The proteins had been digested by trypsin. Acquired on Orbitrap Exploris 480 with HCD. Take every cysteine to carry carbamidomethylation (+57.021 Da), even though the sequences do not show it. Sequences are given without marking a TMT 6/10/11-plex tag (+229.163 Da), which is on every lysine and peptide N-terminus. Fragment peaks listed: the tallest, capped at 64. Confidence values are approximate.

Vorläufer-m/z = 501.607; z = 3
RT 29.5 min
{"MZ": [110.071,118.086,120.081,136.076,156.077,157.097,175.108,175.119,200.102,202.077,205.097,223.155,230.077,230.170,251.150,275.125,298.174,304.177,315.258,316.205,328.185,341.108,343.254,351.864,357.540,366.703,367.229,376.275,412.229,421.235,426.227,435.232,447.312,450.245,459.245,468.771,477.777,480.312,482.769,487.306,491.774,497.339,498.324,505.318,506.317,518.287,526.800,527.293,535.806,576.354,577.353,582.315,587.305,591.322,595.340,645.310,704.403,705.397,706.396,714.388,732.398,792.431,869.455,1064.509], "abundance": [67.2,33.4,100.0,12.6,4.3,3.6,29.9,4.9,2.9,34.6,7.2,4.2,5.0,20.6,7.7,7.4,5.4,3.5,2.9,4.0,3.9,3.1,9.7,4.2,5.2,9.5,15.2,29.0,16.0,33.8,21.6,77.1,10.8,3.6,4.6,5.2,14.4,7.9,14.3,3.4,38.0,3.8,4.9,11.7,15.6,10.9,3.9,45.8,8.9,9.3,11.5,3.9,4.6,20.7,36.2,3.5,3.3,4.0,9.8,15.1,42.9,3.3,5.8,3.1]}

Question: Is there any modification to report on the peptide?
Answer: Yes. Modification list: deamidation on N3.

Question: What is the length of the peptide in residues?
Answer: 11 residues long.

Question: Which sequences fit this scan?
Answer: HLN(+0.98)HHLAQFGV
Assignment confidence: 0.99
Close rivals: -

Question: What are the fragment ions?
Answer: 118.086 (y1 +V); 175.108 (y2 +G); 367.229 (b1 +H); 480.312 (b2 +L); 595.340 (b3 +N(+0.98)); 298.174 (b3^2); 732.398 (b4 +H); 366.703 (b4^2); 869.455 (b5 +H); 435.232 (b5^2); 491.774 (b6^2 +L); 527.293 (b7^2 +A); 591.322 (b8^2 +Q); 157.097 (y2-H2O); 714.388 (b4-H2O); 426.227 (b5-H2O^2); 482.769 (b6-H2O^2); 518.287 (b7-H2O^2); 582.315 (b8-H2O^2); 704.403 (a4); 200.102 (int(AQ)); 205.097 (int(FG)); 223.155 (int(HL-CO)); 251.150 (int(HL)); 275.125 (int(HH)); 450.245 (int(HLAQ)); 459.245 (int(HHLA)); 110.071 (immonium H); 120.081 (immonium F); 230.170 (tag ion)

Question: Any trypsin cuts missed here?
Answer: None were missed.

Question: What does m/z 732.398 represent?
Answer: m/z 732.398 = b4; the first 4 residues (HLNH), charge 1+.

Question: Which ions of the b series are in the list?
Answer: b1, b2, b3, b4, b5, b6, b7 and b8.